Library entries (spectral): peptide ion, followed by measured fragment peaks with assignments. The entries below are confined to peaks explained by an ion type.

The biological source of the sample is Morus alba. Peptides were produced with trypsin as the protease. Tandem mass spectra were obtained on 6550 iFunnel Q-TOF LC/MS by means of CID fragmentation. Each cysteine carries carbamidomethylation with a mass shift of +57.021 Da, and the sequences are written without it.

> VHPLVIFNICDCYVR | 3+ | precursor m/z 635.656
86.095, 1000 <Imm-L/I>
120.078, 529 <Imm-F>
175.117, 240 <y1>
183.149, 126 <PL-CO internal>
211.143, 215 <PL internal>
237.135, 405 <b2>
262.117, 114 <FN internal>
436.669, 137 <y6++>
437.245, 168 <y3>
447.278, 95 <b4>
452.253, 245 <b8-NH3++>
460.768, 108 <b8++>
493.209, 221 <y7++>
517.316, 162 <b9++>
546.337, 304 <b5>
597.272, 264 <y4>
641.419, 87 <b6-H2O>
659.423, 394 <b6>
712.302, 214 <y5>
786.401, 88 <y12++>
834.923, 167 <y13++>
855.303, 109 <y6-NH3>
872.341, 544 <y6>
920.535, 307 <b8>
968.412, 106 <y7-NH3>
985.418, 90 <y7>
1099.457, 102 <y8>
P(correct): 99%

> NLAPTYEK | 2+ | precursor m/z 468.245
86.094, 171 <Imm-L/I>
129.102, 56 <y1-H2O>
136.074, 64 <Imm-Y>
185.127, 62 <LA internal>
200.139, 930 <a2>
228.133, 1000 <b2>
276.157, 64 <y2>
282.142, 48 <b3-NH3>
299.172, 121 <b3>
319.158, 154 <y5++>
354.681, 61 <y6++>
433.204, 47 <APTY internal>
459.234, 68 <precursor-H2O++>
459.730, 146 <precursor-NH3++>
491.208, 68 <PTYE internal>
540.263, 49 <y4>
637.319, 650 <y5>
708.353, 925 <y6>
821.433, 42 <y7>
P(correct): 95%